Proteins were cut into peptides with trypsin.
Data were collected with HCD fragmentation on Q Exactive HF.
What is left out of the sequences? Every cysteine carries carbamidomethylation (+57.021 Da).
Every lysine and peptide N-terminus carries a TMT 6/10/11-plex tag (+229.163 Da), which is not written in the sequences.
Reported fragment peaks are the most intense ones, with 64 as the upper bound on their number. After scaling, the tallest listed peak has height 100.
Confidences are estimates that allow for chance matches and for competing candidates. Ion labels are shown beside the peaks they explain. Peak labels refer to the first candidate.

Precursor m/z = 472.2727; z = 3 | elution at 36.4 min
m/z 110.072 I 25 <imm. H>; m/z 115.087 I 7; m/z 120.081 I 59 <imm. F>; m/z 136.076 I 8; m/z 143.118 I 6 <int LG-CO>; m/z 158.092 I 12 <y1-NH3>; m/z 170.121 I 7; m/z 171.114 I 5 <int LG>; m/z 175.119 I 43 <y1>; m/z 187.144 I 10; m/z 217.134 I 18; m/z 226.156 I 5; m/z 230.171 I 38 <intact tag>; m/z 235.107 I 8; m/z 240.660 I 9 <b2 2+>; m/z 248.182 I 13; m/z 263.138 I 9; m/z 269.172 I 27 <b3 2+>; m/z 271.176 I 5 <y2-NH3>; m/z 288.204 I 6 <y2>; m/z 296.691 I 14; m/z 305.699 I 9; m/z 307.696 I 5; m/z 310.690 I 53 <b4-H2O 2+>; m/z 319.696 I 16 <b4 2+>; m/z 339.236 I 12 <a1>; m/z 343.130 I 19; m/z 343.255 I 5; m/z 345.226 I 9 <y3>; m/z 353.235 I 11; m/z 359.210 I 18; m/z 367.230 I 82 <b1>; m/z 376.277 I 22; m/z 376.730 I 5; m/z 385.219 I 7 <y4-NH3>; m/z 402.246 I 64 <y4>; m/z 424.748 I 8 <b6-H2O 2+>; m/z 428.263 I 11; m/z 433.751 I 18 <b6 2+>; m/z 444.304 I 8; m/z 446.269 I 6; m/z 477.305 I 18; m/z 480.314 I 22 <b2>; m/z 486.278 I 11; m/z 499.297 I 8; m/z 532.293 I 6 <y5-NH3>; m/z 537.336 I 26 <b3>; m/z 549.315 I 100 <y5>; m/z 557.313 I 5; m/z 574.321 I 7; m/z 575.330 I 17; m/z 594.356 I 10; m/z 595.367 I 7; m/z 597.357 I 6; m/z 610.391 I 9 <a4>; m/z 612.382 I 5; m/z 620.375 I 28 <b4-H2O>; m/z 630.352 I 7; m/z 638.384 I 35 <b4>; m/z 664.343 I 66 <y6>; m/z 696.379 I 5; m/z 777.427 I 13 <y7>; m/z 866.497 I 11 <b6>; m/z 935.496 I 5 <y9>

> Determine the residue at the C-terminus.
Arginine, written R.

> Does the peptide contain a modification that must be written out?
Yes, namely deamidation on N6.

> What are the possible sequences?
HLGTLN(deam)FGGIR
Chance of being right: 99%

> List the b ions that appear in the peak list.
b1, b2, b3, b4 and b6.